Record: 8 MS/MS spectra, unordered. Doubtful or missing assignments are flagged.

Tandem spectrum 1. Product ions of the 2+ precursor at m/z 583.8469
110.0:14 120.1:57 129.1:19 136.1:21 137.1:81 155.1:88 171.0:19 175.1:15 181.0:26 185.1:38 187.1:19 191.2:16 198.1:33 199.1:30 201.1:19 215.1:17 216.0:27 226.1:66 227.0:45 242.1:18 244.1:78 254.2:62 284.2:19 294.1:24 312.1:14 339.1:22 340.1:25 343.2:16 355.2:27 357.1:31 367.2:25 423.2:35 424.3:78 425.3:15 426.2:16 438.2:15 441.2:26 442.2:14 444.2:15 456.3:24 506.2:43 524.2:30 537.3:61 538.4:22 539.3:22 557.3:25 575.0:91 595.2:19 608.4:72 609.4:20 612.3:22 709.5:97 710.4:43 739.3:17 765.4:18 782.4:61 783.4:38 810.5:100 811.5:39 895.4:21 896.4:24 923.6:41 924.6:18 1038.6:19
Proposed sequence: QDLTTALGLVK[Label:13C(6)15N(2)]
Probability: 99%
PTMs: a heavy SILAC label on K11; Formula: C45[13C]6H91N11[15N]2O17; Precursor error: -0.5 ppm; Cleavages seen: 10 of 10; Precursor neutral mass: 1165.679 Da
Fragment ions:
110.0 14 n/a
120.1 57 n/a
129.1 19 n/a
136.1 21 n/a
137.1 81 y1-H2O
155.1 88 y1
171.0 19 n/a
175.1 15 n/a
181.0 26 n/a
185.1 38 n/a
187.1 19 n/a
191.2 16 n/a
198.1 33 n/a
199.1 30 n/a
201.1 19 n/a
215.1 17 n/a
216.0 27 a2
226.1 66 b2-H2O
227.0 45 n/a
242.1 18 n/a
244.1 78 b2
254.2 62 y2
284.2 19 n/a
294.1 24 n/a
312.1 14 n/a
339.1 22 b3-H2O
340.1 25 b3-NH3
343.2 16 n/a
355.2 27 y7^2
357.1 31 b3
367.2 25 y3
423.2 35 n/a
424.3 78 y4
425.3 15 y4 13C
426.2 16 n/a
438.2 15 n/a
441.2 26 b4-NH3
442.2 14 n/a
444.2 15 n/a
456.3 24 n/a
506.2 43 n/a
524.2 30 n/a
537.3 61 y5
538.4 22 y5 13C
539.3 22 n/a
557.3 25 n/a
575.0 91 prec-H2O^2
595.2 19 n/a
608.4 72 y6
609.4 20 y6 13C
612.3 22 b6-H2O
709.5 97 y7
710.4 43 y7 13C
739.3 17 n/a
765.4 18 n/a
782.4 61 b8-H2O
783.4 38 b8-H2O 13C
810.5 100 y8
811.5 39 y8 13C
895.4 21 b9-H2O
896.4 24 b9-NH3
923.6 41 y9
924.6 18 y9 13C
1038.6 19 y10

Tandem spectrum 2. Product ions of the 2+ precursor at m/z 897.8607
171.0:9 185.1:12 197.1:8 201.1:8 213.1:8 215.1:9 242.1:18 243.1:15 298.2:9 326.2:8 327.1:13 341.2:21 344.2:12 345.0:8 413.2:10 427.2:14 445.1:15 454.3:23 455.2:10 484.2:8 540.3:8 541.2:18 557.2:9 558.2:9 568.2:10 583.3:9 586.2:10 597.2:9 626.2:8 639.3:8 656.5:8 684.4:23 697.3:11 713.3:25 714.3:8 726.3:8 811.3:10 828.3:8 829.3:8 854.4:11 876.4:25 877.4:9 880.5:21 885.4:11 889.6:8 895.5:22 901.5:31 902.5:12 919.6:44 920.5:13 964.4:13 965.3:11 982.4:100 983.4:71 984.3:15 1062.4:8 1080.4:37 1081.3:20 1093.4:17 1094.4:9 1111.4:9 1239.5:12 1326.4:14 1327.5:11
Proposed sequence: AGLESGAEPGDGDS[Phospho]DTTK[Label:13C(6)15N(2)]
Probability: 40%
Could also be: AGLESGAEPGDGDSDTT[Phospho]K[Label:13C(6)15N(2)] - 35%; AGLESGAEPGDGDSDT[Phospho]TK[Label:13C(6)15N(2)] - 20%
Precursor neutral mass: 1793.707 Da
Fragment ions, assuming the first:
171.0 9 n/a
185.1 12 n/a
197.1 8 n/a
201.1 8 n/a
213.1 8 n/a
215.1 9 n/a
242.1 18 b3
243.1 15 n/a
298.2 9 n/a
326.2 8 n/a
327.1 13 n/a
341.2 21 n/a
344.2 12 n/a
345.0 8 n/a
413.2 10 n/a
427.2 14 n/a
445.1 15 n/a
454.3 23 n/a
455.2 10 n/a
484.2 8 n/a
540.3 8 n/a
541.2 18 y5-H3PO4
557.2 9 n/a
558.2 9 a7
568.2 10 b7-H2O
583.3 9 n/a
586.2 10 b7
597.2 9 n/a
626.2 8 n/a
639.3 8 y5
656.5 8 y6-H3PO4
684.4 23 n/a
697.3 11 b8-H2O
713.3 25 y7-H3PO4
714.3 8 y7-H3PO4 13C
726.3 8 n/a
811.3 10 y7
828.3 8 y8-H3PO4
829.3 8 n/a
854.4 11 n/a
876.4 25 n/a
877.4 9 n/a
880.5 21 n/a
885.4 11 y9-H3PO4
889.6 8 n/a
895.5 22 n/a
901.5 31 n/a
902.5 12 n/a
919.6 44 n/a
920.5 13 n/a
964.4 13 n/a
965.3 11 n/a
982.4 100 y10-H3PO4
983.4 71 n/a
984.3 15 n/a
1062.4 8 y10-H2O
1080.4 37 y10
1081.3 20 y10 13C
1093.4 17 n/a
1094.4 9 n/a
1111.4 9 y11-H3PO4
1239.5 12 y13-H3PO4
1326.4 14 y14-H3PO4
1327.5 11 y14-H3PO4 13C

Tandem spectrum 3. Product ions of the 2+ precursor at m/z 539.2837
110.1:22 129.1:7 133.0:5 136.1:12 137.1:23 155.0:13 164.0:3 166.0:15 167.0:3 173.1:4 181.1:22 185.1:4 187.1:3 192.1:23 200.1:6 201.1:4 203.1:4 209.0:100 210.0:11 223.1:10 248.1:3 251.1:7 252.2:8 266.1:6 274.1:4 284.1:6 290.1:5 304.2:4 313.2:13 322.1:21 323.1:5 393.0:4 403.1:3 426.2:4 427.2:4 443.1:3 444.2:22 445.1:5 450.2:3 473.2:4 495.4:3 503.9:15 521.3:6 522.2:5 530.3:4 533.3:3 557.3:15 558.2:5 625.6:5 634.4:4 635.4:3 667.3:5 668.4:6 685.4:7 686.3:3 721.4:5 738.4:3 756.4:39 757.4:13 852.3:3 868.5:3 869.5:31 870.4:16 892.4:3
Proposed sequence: AHIAQLC[Carbamidomethyl]EK[Label:13C(6)15N(2)]
Probability: 99%
PTMs: carbamidomethylation on C7 and a heavy SILAC label on K9; Formula: C39[13C]6H76N12[15N]2O14S; Precursor error: +0.0 ppm; Cleavages seen: 8 of 8; Precursor neutral mass: 1076.553 Da
Fragment ions:
110.1 22 Imm-H
129.1 7 n/a
133.0 5 n/a
136.1 12 n/a
137.1 23 y1-H2O
155.0 13 y1
164.0 3 n/a
166.0 15 n/a
167.0 3 n/a
173.1 4 n/a
181.1 22 a2
185.1 4 n/a
187.1 3 n/a
192.1 23 b2-NH3
200.1 6 n/a
201.1 4 n/a
203.1 4 n/a
209.0 100 b2
210.0 11 n/a
223.1 10 n/a
248.1 3 n/a
251.1 7 n/a
252.2 8 n/a
266.1 6 y2-H2O
274.1 4 n/a
284.1 6 y2
290.1 5 n/a
304.2 4 b3-H2O
313.2 13 n/a
322.1 21 b3
323.1 5 n/a
393.0 4 n/a
403.1 3 n/a
426.2 4 n/a
427.2 4 n/a
443.1 3 n/a
444.2 22 y3
445.1 5 y3 13C
450.2 3 n/a
473.2 4 n/a
495.4 3 n/a
503.9 15 y8^2
521.3 6 b5
522.2 5 n/a
530.3 4 n/a
533.3 3 n/a
557.3 15 y4
558.2 5 y4 13C
625.6 5 n/a
634.4 4 b6
635.4 3 n/a
667.3 5 y5-H2O
668.4 6 y5-NH3
685.4 7 y5
686.3 3 y5 13C
721.4 5 n/a
738.4 3 y6-H2O
756.4 39 y6
757.4 13 y6 13C
852.3 3 n/a
868.5 3 n/a
869.5 31 y7
870.4 16 y7 13C
892.4 3 n/a

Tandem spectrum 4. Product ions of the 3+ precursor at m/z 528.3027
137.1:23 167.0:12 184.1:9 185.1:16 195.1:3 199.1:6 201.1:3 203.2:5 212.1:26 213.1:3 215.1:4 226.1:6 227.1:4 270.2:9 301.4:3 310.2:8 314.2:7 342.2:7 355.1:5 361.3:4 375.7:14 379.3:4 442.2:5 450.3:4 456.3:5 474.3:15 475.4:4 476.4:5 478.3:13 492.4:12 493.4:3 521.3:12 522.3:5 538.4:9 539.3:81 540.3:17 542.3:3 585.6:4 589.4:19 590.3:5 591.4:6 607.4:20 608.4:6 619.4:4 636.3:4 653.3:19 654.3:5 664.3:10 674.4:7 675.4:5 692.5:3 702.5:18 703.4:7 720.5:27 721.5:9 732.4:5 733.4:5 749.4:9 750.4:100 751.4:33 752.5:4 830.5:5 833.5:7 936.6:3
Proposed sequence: ELK[Label:13C(6)15N(2)]IDIIPNPQER[Label:13C(6)15N(4)]
Probability: 99%
PTMs: a heavy SILAC label on K3 and a heavy SILAC label on R13; Formula: C57[13C]12H117N13[15N]6O22; Precursor error: +1.1 ppm; Cleavages seen: 10 of 12; Precursor neutral mass: 1581.886 Da
Fragment ions:
137.1 23 n/a
167.0 12 n/a
184.1 9 n/a
185.1 16 y1
195.1 3 n/a
199.1 6 n/a
201.1 3 n/a
203.2 5 n/a
212.1 26 n/a
213.1 3 n/a
215.1 4 a2
226.1 6 n/a
227.1 4 n/a
270.2 9 y4^2
301.4 3 n/a
310.2 8 n/a
314.2 7 y2
342.2 7 n/a
355.1 5 n/a
361.3 4 n/a
375.7 14 y6^2
379.3 4 b3
442.2 5 y3
450.3 4 n/a
456.3 5 n/a
474.3 15 b4-H2O
475.4 4 n/a
476.4 5 n/a
478.3 13 n/a
492.4 12 b4
493.4 3 b4 13C
521.3 12 y4-H2O
522.3 5 n/a
538.4 9 n/a
539.3 81 y4
540.3 17 y4 13C
542.3 3 n/a
585.6 4 n/a
589.4 19 b5-H2O
590.3 5 n/a
591.4 6 n/a
607.4 20 b5
608.4 6 b5 13C
619.4 4 n/a
636.3 4 n/a
653.3 19 y5
654.3 5 y5 13C
664.3 10 n/a
674.4 7 n/a
675.4 5 n/a
692.5 3 n/a
702.5 18 b6-H2O
703.4 7 n/a
720.5 27 b6
721.5 9 b6 13C
732.4 5 y6-H2O
733.4 5 n/a
749.4 9 n/a
750.4 100 y6
751.4 33 y6 13C
752.5 4 n/a
830.5 5 n/a
833.5 7 b7
936.6 3 n/a

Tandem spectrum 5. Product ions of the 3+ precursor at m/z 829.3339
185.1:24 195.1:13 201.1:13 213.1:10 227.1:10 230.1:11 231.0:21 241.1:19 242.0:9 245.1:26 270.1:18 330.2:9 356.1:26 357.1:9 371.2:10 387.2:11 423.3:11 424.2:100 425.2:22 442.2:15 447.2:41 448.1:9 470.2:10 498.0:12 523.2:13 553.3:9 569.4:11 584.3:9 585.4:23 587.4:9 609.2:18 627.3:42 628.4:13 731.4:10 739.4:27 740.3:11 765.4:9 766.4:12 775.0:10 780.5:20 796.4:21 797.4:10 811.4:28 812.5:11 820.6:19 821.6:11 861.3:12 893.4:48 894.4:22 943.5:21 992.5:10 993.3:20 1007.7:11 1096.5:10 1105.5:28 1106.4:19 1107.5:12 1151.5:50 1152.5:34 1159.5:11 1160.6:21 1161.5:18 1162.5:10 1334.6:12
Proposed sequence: EEDEPEER[Label:13C(6)15N(4)]S[Phospho]GDETPGSEVPGDK[Label:13C(6)15N(2)]
Probability: 60%
Could also be: EEDEPEER[Label:13C(6)15N(4)]SGDET[Phospho]PGSEVPGDK[Label:13C(6)15N(2)] - 40%
Precursor neutral mass: 2484.980 Da
Fragment ions, assuming the first:
185.1 24 n/a
195.1 13 n/a
201.1 13 n/a
213.1 10 n/a
227.1 10 n/a
230.1 11 n/a
231.0 21 a2
241.1 19 b2-H2O
242.0 9 n/a
245.1 26 n/a
270.1 18 y2
330.2 9 n/a
356.1 26 b3-H2O
357.1 9 n/a
371.2 10 n/a
387.2 11 n/a
423.3 11 n/a
424.2 100 y4
425.2 22 y4 13C
442.2 15 n/a
447.2 41 y9^2
448.1 9 n/a
470.2 10 n/a
498.0 12 y10^2
523.2 13 y5
553.3 9 n/a
569.4 11 n/a
584.3 9 n/a
585.4 23 n/a
587.4 9 n/a
609.2 18 n/a
627.3 42 n/a
628.4 13 n/a
731.4 10 n/a
739.4 27 y7
740.3 11 y7 13C
765.4 9 n/a
766.4 12 n/a
775.0 10 n/a
780.5 20 n/a
796.4 21 y8
797.4 10 n/a
811.4 28 n/a
812.5 11 n/a
820.6 19 n/a
821.6 11 n/a
861.3 12 n/a
893.4 48 y9
894.4 22 y9 13C
943.5 21 n/a
992.5 10 y18^2
993.3 20 n/a
1007.7 11 n/a
1096.5 10 n/a
1105.5 28 n/a
1106.4 19 n/a
1107.5 12 n/a
1151.5 50 n/a
1152.5 34 n/a
1159.5 11 n/a
1160.6 21 n/a
1161.5 18 n/a
1162.5 10 n/a
1334.6 12 n/a

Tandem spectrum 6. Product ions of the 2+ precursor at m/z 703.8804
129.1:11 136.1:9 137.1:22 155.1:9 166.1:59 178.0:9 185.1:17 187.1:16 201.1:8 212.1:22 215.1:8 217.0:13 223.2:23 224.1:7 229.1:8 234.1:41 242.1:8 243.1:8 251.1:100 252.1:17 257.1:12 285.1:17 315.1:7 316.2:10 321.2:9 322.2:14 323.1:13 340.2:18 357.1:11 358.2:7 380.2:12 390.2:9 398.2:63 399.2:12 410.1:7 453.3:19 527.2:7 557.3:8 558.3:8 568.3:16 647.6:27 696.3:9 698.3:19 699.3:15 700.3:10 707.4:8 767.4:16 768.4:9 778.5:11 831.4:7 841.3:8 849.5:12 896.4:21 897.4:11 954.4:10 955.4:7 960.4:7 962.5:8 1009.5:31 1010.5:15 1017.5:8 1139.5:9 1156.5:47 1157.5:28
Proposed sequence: IHFIEAQDLQGK[Label:13C(6)15N(2)]
Probability: 99%
PTMs: a heavy SILAC label on K12; Formula: C57[13C]6H99N15[15N]2O19; Precursor error: +1.2 ppm; Cleavages seen: 11 of 11; Precursor neutral mass: 1405.746 Da
Fragment ions:
129.1 11 n/a
136.1 9 n/a
137.1 22 y1-H2O
155.1 9 y1
166.1 59 n/a
178.0 9 n/a
185.1 17 n/a
187.1 16 n/a
201.1 8 n/a
212.1 22 y2
215.1 8 n/a
217.0 13 n/a
223.2 23 a2
224.1 7 n/a
229.1 8 n/a
234.1 41 n/a
242.1 8 n/a
243.1 8 n/a
251.1 100 b2
252.1 17 n/a
257.1 12 n/a
285.1 17 n/a
315.1 7 n/a
316.2 10 n/a
321.2 9 n/a
322.2 14 y3-H2O
323.1 13 n/a
340.2 18 y3
357.1 11 n/a
358.2 7 n/a
380.2 12 b3-H2O
390.2 9 n/a
398.2 63 b3
399.2 12 b3 13C
410.1 7 n/a
453.3 19 y4
527.2 7 n/a
557.3 8 n/a
558.3 8 n/a
568.3 16 y5
647.6 27 y11^2
696.3 9 y6
698.3 19 n/a
699.3 15 n/a
700.3 10 n/a
707.4 8 n/a
767.4 16 y7
768.4 9 y7 13C
778.5 11 n/a
831.4 7 n/a
841.3 8 n/a
849.5 12 n/a
896.4 21 y8
897.4 11 y8 13C
954.4 10 b8
955.4 7 b8 13C
960.4 7 n/a
962.5 8 n/a
1009.5 31 y9
1010.5 15 y9 13C
1017.5 8 n/a
1139.5 9 y10-NH3
1156.5 47 y10
1157.5 28 y10 13C

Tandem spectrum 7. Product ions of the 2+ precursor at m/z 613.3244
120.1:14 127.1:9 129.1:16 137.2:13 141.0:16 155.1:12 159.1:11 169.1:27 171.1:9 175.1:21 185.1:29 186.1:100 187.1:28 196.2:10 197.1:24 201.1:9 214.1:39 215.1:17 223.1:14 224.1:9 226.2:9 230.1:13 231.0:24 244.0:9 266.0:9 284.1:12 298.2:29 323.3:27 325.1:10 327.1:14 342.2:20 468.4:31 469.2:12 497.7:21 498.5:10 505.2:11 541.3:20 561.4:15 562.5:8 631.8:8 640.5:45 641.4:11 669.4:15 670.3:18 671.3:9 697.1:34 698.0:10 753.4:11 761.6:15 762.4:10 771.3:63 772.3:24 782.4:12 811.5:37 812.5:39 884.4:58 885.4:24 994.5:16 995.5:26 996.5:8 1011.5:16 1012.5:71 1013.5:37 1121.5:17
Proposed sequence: NVQLTENEIR[Label:13C(6)15N(4)]
Probability: 99%
PTMs: a heavy SILAC label on R10; Formula: C44[13C]6H86N12[15N]4O19; Precursor error: +0.4 ppm; Cleavages seen: 7 of 9; Precursor neutral mass: 1224.634 Da
Fragment ions:
120.1 14 n/a
127.1 9 n/a
129.1 16 n/a
137.2 13 n/a
141.0 16 n/a
155.1 12 n/a
159.1 11 n/a
169.1 27 n/a
171.1 9 n/a
175.1 21 n/a
185.1 29 y1
186.1 100 a2
187.1 28 n/a
196.2 10 b2-H2O
197.1 24 b2-NH3
201.1 9 n/a
214.1 39 b2
215.1 17 n/a
223.1 14 n/a
224.1 9 n/a
226.2 9 n/a
230.1 13 n/a
231.0 24 n/a
244.0 9 n/a
266.0 9 n/a
284.1 12 n/a
298.2 29 y2
323.3 27 n/a
325.1 10 b3-NH3
327.1 14 n/a
342.2 20 b3
468.4 31 n/a
469.2 12 n/a
497.7 21 n/a
498.5 10 n/a
505.2 11 n/a
541.3 20 y4
561.4 15 n/a
562.5 8 n/a
631.8 8 n/a
640.5 45 n/a
641.4 11 n/a
669.4 15 n/a
670.3 18 y5
671.3 9 y5 13C
697.1 34 n/a
698.0 10 n/a
753.4 11 n/a
761.6 15 n/a
762.4 10 n/a
771.3 63 y6
772.3 24 y6 13C
782.4 12 b7-NH3
811.5 37 n/a
812.5 39 n/a
884.4 58 y7
885.4 24 y7 13C
994.5 16 y8-H2O
995.5 26 y8-NH3
996.5 8 y8-NH3 13C
1011.5 16 n/a
1012.5 71 y8
1013.5 37 y8 13C
1121.5 17 n/a

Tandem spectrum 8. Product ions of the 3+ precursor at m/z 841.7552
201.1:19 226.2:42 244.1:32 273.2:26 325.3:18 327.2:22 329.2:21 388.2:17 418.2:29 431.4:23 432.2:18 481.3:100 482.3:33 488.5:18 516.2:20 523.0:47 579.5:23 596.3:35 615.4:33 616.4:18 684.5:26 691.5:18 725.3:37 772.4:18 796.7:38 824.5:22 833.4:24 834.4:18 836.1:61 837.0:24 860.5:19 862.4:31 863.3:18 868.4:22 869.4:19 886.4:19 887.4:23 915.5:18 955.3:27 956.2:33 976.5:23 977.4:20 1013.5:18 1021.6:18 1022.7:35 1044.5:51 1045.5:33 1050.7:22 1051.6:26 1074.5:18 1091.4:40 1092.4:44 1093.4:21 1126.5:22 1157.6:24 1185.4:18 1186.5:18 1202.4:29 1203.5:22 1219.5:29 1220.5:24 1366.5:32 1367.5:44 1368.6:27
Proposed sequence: K[Label:13C(6)15N(2)]K[Label:13C(6)15N(2)]DQVTAQEIFQDNHEDGPTAK[Label:13C(6)15N(2)]
Probability: 99%
PTMs: a heavy SILAC label on K1, a heavy SILAC label on K2 and a heavy SILAC label on K22; Formula: C88[13C]18H167N25[15N]6O39; Precursor error: -1.0 ppm; Cleavages seen: 18 of 21; Precursor neutral mass: 2522.244 Da
Fragment ions:
201.1 19 n/a
226.2 42 y2
244.1 32 n/a
273.2 26 b2
325.3 18 n/a
327.2 22 y3
329.2 21 n/a
388.2 17 b3
418.2 29 n/a
431.4 23 n/a
432.2 18 n/a
481.3 100 y5
482.3 33 y5 13C
488.5 18 n/a
516.2 20 b4
523.0 47 b9^2
579.5 23 b10^2
596.3 35 y6
615.4 33 b5
616.4 18 n/a
684.5 26 n/a
691.5 18 n/a
725.3 37 y7
772.4 18 n/a
796.7 38 y21^3
824.5 22 n/a
833.4 24 n/a
834.4 18 n/a
836.1 61 prec-H2O^3
837.0 24 n/a
860.5 19 n/a
862.4 31 y8
863.3 18 y8 13C
868.4 22 n/a
869.4 19 n/a
886.4 19 n/a
887.4 23 n/a
915.5 18 b8
955.3 27 n/a
956.2 33 n/a
976.5 23 y9
977.4 20 n/a
1013.5 18 n/a
1021.6 18 n/a
1022.7 35 n/a
1044.5 51 b9
1045.5 33 b9 13C
1050.7 22 b18^2
1051.6 26 n/a
1074.5 18 y10-NH3
1091.4 40 y10
1092.4 44 n/a
1093.4 21 n/a
1126.5 22 n/a
1157.6 24 b10
1185.4 18 n/a
1186.5 18 n/a
1202.4 29 n/a
1203.5 22 n/a
1219.5 29 y11
1220.5 24 y11 13C
1366.5 32 y12
1367.5 44 n/a
1368.6 27 n/a

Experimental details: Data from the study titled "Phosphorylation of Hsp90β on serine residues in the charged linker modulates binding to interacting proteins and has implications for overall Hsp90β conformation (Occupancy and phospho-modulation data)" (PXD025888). The sample was obtained from Homo sapiens. The mass spectrometer was Orbitrap Fusion. MS2 resolution: low (0.5 m/z tolerance).